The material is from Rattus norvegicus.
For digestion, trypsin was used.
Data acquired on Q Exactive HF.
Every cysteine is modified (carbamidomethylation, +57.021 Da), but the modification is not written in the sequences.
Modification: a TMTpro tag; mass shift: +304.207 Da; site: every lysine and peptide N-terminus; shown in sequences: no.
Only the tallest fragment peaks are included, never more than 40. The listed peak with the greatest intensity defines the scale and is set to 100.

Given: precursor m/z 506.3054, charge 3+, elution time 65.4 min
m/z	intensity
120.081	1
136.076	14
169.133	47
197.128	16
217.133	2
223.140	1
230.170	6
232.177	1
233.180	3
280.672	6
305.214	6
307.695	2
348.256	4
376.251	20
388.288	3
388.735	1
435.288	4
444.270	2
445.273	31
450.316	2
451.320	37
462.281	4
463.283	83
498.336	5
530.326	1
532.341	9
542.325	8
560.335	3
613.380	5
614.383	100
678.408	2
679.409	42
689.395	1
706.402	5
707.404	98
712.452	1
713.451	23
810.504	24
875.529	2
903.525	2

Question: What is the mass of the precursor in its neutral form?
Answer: 1515.894 Da [(m/z − 1.00728) × 3].

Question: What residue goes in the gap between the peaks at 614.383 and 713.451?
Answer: Difference 99.068, in line with valine (V) (residue mass 99.068).

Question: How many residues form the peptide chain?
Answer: 8 residues long.

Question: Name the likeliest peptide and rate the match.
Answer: ASPFPVYK - very strong

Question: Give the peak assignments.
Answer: 614.383 y2, 707.404 b4, 463.283 b2, 169.133 PV-CO internal, 679.409 a4, 451.320 y1, 445.273 b2-H2O, 810.504 y4, 713.451 y3, 376.251 b1, 197.128 PV internal, 136.076 immonium Y, 532.341 a3, 542.325 b3-H2O, 305.214 intact tag, 348.256 a1, 435.288 a2, 560.335 b3, 903.525 b6, 307.695 y2(2+), 875.529 a6, 120.081 immonium F, 689.395 b4-H2O

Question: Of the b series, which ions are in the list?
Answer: b1, b2, b3, b4 and b6.